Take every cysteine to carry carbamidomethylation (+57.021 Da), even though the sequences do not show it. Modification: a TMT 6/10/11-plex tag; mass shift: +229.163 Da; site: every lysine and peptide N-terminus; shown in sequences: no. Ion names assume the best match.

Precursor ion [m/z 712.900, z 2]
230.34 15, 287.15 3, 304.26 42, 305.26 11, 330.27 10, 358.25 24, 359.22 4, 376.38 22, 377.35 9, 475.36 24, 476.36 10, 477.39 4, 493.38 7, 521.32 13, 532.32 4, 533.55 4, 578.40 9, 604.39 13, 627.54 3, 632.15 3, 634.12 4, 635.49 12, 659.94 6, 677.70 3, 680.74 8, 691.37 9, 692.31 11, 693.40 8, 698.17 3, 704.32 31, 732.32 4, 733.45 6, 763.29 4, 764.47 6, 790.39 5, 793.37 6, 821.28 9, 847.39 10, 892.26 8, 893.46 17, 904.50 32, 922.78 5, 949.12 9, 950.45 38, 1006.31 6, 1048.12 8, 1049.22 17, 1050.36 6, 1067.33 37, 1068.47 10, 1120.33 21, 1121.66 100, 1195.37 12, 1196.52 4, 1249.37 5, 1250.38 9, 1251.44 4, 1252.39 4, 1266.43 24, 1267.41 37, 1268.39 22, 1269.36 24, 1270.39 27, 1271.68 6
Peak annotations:
- 376.38: y1 +K
- 475.36: y2 +V
- 604.39: y3 +E
- 790.39: y4 +W
- 847.39: y5 +G
- 904.50: y6 +G
- 358.25: b1 +Q
- 521.32: b2 +Y
- 578.40: b3 +G
- 821.28: b5 +GW
- 950.45: b6 +E
- 330.27: a1
- 493.38: a2
- 793.37: a5
- 704.32: precursor-18(2+)
- 476.36: y2 iso1
Top hit: QYGGWEVK
Certainty: confident
Formula: C61[13C]8H103N13[15N]2O17 | Calculated monoisotopic mass: 1423.7865 Da | Explained intensity: 30% | Cleavages seen: 7 of 7 | From protein: Exocyst complex component 2 (EXOC2, Q96KP1) | Precursor neutral mass: 1423.785 Da | Order not fixed by the main ion series: none

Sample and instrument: The biological source of the sample is Homo sapiens. Sample conditions: run type: fraction series; material: hiPSC-derived pancreatic endocrine cells and adult pancreatic islets (mixed in TMT pool); extract: basic pH reversed-phase peptide fraction. Proteolysis: trypsin. For these measurements the instrument was Orbitrap Fusion and fragmentation was done by CID. MS2 resolution: low (0.5 m/z tolerance).